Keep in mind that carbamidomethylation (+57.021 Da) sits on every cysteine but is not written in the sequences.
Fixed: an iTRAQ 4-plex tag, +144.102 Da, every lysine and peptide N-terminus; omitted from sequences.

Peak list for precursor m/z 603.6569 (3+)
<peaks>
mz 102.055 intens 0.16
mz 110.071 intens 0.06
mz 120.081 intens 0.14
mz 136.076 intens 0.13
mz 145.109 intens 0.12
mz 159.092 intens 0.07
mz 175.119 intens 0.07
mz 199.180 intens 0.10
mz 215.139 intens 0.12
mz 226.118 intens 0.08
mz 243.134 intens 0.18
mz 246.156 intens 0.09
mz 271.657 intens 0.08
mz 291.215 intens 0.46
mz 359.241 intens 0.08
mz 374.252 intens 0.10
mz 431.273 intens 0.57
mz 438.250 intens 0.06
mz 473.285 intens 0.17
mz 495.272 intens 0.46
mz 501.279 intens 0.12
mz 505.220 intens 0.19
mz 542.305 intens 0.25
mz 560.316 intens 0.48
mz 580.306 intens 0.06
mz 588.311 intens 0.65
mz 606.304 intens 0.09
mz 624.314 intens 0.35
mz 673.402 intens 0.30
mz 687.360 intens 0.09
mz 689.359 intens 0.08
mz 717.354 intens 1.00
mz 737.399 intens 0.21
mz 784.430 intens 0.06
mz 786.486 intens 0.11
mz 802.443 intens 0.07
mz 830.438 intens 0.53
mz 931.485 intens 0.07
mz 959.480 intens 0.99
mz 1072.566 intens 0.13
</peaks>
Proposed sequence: TLNDELEIIEGM(ox)K
Estimated probability: 0.99
Competing matches: none close
Mods: oxidation on M12 | Calculated monoisotopic mass: 1807.9481 Da | Error: +0.4 ppm | Explained intensity: 83% | Cleavages seen: 12 of 12 | Protein match: 60 kDa heat shock protein, mitochondrial (Hspd1, P63038) | Protein positions: 206-218 | Precursor neutral mass: 1807.949 Da | Residues whose order the peaks leave open: none
Peak identities:
imm E 102.055
whole tag 145.109
int(EL-CO) 215.139
int(EL) 243.134
b1 246.156
y1 291.215
b2 359.241
y2-CH4SO 374.252
y3-CH4SO 431.273
y2 438.250
b3 473.285
y3 495.272
a4 560.316
b4 588.311
y4-H2O 606.304
y4 624.314
y5-CH4SO 673.402
a5 689.359
b5 717.354
y5 737.399
y6-CH4SO 786.486
a6 802.443
b6 830.438
a7 931.485
b7 959.480
b8 1072.566

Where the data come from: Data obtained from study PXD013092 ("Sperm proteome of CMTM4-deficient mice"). The sample is from Mus musculus. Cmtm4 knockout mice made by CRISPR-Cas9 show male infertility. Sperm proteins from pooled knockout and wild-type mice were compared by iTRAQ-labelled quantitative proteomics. Sample details: material: sperm; itraq mix: Cmtm4 knockout and wild type. The digestion used trypsin. These spectra were measured on Q Exactive.